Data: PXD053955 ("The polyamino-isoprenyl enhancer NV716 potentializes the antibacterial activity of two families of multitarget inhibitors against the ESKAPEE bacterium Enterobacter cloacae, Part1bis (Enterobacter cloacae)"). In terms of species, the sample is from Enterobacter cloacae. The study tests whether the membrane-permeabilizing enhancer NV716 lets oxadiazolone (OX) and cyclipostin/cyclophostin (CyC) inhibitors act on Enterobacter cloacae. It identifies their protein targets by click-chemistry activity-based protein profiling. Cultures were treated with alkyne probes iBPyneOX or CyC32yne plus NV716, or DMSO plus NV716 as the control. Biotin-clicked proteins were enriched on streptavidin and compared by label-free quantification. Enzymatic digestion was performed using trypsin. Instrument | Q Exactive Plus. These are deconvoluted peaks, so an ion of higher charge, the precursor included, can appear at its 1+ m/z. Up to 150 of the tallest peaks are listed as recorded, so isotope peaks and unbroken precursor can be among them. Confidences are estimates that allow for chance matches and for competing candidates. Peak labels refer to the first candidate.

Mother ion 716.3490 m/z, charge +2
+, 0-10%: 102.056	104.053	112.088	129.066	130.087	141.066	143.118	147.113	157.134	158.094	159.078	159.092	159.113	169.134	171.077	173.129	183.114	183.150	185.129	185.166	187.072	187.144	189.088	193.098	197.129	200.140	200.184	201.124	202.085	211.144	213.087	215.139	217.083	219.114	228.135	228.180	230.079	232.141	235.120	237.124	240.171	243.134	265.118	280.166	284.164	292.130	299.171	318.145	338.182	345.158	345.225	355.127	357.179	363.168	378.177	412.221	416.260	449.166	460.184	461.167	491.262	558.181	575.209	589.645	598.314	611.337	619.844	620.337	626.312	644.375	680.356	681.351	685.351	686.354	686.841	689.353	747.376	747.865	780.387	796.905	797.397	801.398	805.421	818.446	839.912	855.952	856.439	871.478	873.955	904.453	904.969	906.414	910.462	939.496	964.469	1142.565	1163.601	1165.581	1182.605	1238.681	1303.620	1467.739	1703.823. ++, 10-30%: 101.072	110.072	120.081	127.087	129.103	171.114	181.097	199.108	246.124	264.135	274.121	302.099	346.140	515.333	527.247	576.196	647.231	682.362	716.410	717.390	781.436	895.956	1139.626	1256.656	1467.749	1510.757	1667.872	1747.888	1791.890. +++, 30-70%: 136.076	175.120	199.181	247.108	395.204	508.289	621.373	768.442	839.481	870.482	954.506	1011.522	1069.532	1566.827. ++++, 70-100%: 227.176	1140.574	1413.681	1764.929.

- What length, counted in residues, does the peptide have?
  The peptide is 12 residues long.

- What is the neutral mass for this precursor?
  1430.683 Da, the result of (m/z minus 1.00728) times 2.

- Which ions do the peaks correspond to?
  y1 +R (175.120) | y2 +Y (338.182) | y3 +G (395.204) | y4 +I (508.289) | y5 +I (621.373) | y6 +F (768.442) | y7 +A (839.481) | y8 +D (954.506) | y9 +D (1069.532) | y10 +A (1140.574) | b2 +QY (292.130) | b3 +A (363.168) | y1-NH3 (158.094) | y3-NH3 (378.177) | y4-NH3 (491.262) | b2-H2O (274.121) | b3-H2O (345.158) | b3-NH3 (346.140) | b4-H2O (460.184) | b4-NH3 (461.167) | b5-H2O (575.209) | b5-NH3 (576.196) | b6-NH3 (647.231) | a1 (101.072) | a2 (264.135) | internal ADD (302.099) | internal DDAF (449.166) | immonium R-NH3 (112.088) | immonium F (120.081) | immonium Y (136.076)

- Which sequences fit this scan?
  QYADDAFIIGYR
Confidence in the match: 99%

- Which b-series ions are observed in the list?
  b2 and b3.

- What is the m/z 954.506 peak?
  That peak, m/z 954.506, is y8: the last 8 residues (DAFIIGYR), charge 1+.

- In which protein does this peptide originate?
  Flavocytochrome c (DM877_26365, A0A4Q2E166), residues 216 to 227; the same sequence is also encoded elsewhere (other genes: 10).

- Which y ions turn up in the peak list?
  y1, y2, y3, y4, y5, y6, y7, y8, y9 and y10.